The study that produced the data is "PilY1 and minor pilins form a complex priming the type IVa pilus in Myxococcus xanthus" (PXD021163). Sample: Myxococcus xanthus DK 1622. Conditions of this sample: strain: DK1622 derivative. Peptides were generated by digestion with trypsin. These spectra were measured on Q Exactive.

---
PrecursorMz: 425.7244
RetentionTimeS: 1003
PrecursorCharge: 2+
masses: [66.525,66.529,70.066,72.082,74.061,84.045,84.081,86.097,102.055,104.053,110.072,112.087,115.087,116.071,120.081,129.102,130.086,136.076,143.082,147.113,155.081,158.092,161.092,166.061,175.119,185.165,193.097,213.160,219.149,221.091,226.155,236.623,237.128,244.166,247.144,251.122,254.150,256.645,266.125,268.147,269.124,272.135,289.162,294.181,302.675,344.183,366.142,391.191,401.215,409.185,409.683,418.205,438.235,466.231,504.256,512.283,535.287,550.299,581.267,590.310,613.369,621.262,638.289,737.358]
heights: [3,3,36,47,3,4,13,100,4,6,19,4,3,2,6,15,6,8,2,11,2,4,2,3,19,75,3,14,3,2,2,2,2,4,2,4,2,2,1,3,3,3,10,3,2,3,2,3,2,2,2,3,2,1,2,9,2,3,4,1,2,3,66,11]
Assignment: LVGYENR
Confidence in the match: firm
Lower-ranked matches: none
PTMs: none | Share of listed intensity explained: 65% | Bond coverage: 6 of 6 | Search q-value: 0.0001 | From protein: von Willebrand factor type A domain protein (MXAN_3574, Q1D6F9) | Precursor neutral mass: 849.434 Da | Stretches of unproven order: none
Peak labels: imm V = 72.082 | imm E-H2O = 84.045 | imm L/I = 86.097 | imm E = 102.055 | imm R-NH3 = 112.087 | imm Y = 136.076 | y_1-NH3 = 158.092 | y_1 = 175.119 | a_2 = 185.165 | GY-CO internal = 193.097 | b_2 = 213.160 | GY internal = 221.091 | y_2-NH3 = 272.135 | y_2 = 289.162 | y_3 = 418.205 | y_4 = 581.267 | y_5-NH3 = 621.262 | y_5 = 638.289 | y_6 = 737.358